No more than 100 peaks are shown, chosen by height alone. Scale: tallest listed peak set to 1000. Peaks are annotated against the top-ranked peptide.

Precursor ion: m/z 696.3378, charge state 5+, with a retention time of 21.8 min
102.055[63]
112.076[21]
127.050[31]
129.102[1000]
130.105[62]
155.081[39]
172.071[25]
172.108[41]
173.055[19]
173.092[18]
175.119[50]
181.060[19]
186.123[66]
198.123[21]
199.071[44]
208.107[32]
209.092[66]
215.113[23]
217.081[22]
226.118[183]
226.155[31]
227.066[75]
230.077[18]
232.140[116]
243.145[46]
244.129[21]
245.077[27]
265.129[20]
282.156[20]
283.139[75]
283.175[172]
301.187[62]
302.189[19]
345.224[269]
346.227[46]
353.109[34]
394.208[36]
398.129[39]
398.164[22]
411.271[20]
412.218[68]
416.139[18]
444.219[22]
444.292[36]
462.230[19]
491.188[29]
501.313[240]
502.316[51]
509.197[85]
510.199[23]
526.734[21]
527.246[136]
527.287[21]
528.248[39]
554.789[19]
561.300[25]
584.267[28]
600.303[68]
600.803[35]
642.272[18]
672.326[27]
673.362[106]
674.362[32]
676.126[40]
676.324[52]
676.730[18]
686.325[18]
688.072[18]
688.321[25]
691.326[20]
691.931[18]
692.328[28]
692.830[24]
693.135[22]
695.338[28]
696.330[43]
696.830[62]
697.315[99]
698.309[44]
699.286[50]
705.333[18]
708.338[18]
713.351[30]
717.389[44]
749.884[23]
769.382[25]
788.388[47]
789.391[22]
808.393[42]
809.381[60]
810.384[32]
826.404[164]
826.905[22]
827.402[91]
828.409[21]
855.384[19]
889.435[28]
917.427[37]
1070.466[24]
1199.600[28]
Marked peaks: no ion series assigned
Possible identities: unknown
Measured neutral mass: 3476.653 Da

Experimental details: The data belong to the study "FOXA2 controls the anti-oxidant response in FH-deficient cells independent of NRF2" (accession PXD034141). Taxon: Mus musculus. The sample: strain: Fh1fl/fl cell line; material: cells; genotype: wild type (Fh1 floxed); time: 48 hours culture; extract: RIME immunoprecipitation, on-bead tryptic digest. The enzyme used for digestion was trypsin. For these measurements the instrument was Q Exactive HF and fragmentation was done by HCD.